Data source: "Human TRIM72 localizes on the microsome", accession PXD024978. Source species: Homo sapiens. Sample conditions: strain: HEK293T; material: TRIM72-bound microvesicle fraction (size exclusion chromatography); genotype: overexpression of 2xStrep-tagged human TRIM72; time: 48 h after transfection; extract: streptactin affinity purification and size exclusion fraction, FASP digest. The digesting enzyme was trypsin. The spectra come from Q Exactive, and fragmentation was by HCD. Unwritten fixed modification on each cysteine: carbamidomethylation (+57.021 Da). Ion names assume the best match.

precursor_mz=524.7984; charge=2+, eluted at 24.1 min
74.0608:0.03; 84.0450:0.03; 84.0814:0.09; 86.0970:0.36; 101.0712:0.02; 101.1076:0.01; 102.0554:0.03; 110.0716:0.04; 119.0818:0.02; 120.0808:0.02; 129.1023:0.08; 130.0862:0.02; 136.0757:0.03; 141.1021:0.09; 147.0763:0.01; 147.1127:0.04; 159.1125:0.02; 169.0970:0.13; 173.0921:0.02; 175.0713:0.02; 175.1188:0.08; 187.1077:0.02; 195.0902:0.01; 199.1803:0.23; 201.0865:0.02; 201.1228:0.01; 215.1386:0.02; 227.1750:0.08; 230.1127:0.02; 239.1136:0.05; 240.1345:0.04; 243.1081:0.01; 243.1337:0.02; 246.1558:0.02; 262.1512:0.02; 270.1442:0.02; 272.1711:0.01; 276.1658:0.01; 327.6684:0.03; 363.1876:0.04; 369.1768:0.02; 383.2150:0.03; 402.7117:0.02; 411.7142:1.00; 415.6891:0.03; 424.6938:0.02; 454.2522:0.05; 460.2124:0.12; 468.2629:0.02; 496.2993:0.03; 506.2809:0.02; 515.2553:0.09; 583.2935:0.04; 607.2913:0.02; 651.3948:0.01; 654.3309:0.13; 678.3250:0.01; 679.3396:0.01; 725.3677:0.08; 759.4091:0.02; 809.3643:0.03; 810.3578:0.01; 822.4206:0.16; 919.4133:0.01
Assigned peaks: 175.1188 is y1 +R, 246.1558 is y2 +A, 383.2150 is y3 +H, 454.2522 is y4 +A, 583.2935 is y5 +E, 654.3309 is y6 +A, 327.6684 is y6++, 725.3677 is y7 +A, 363.1876 is y7++, 822.4206 is y8 +P, 411.7142 is y8++, 227.1750 is b2 +LL, 402.7117 is y8-H2O++, 199.1803 is a2, 141.1021 is int. PA-CO, 169.0970 is int. PA, 173.0921 is int. AE-CO, 201.0865 is int. AE, 240.1345 is int. PAA, 369.1768 is int. PAAE, 84.0450 is immonium E-H2O, 86.0970 is immonium L/I, 102.0554 is immonium E, 110.0716 is immonium H
Interpretation: LLPAAEAHAR - very high
Formula: C46H77N15O13; Calculated mass: 1047.5825 Da; Mass error: -0.3 ppm; Share of listed intensity explained: 72%; Bond coverage: 8 of 9; Taxon: Homo sapiens; Neutral mass: 1047.582 Da; Residues the ladder does not order: none